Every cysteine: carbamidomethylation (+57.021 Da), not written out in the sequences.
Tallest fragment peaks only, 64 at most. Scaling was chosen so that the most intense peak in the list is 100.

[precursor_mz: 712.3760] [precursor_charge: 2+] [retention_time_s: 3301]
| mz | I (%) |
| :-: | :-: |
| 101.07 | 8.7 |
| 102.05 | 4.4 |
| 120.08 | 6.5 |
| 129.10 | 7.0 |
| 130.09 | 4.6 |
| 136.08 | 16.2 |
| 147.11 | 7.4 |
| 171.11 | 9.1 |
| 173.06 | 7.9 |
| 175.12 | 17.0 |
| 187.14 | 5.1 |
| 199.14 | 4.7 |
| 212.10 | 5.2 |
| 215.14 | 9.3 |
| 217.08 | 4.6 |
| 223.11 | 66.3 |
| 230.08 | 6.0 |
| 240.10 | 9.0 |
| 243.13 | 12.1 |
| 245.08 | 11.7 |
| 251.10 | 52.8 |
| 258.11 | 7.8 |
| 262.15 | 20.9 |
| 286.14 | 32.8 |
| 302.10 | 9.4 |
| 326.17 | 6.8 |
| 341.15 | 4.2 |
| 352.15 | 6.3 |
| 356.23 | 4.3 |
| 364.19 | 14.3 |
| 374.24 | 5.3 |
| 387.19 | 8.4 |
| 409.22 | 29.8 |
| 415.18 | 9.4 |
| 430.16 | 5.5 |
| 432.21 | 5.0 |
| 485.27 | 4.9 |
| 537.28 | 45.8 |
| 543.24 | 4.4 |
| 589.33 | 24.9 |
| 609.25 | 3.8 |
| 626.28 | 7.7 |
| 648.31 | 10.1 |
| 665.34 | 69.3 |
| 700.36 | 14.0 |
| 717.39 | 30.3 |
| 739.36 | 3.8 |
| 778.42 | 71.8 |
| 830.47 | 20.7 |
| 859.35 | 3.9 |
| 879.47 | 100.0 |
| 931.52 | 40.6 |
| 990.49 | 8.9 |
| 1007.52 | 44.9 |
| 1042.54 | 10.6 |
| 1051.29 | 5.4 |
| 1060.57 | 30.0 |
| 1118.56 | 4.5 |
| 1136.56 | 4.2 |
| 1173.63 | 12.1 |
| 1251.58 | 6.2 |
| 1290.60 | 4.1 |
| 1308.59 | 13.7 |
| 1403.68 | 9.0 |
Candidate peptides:
* SYLETLQSQQVK | confident
PTMs: none | Molecular formula: C62H102N16O22 | Precursor error: +1.4 ppm | Explained intensity: 36% | Bond coverage: 8 of 11 | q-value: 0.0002 | Source protein: Uridine phosphorylase (Dmel\CG3788, Q8T8S2) | Residues: 270-281 | Taxon: Drosophila melanogaster | Observed mass: 1422.737 Da
Peak annotations:
a2 223.11
b2 251.10
y8 931.52
y6 717.39
y9 1060.57
y5 589.33
y7 830.47
imm. Y 136.08
b3 364.19
y6-NH3 700.36
y10 1173.63
y9-H2O 1042.54
imm. Q 101.07
y1 147.11
y1-H2O 129.10
y3 374.24
y4-NH3 485.27
y1-NH3 130.09
imm. E 102.05
y3-H2O 356.23
Likely interfering peptide: LGDEQTLQQFSR/2 at m/z 711.35, with b2 171.11, y1 175.12, y2 262.15, b3 286.14, y3 409.22, y4 537.28, b5 543.24, y5 665.34, y6 778.42, y7 879.47, y8 1007.52

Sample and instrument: Species sampled: Drosophila melanogaster. Proteins were subjected to digestion with trypsin. The mass spectrometer was Q Exactive.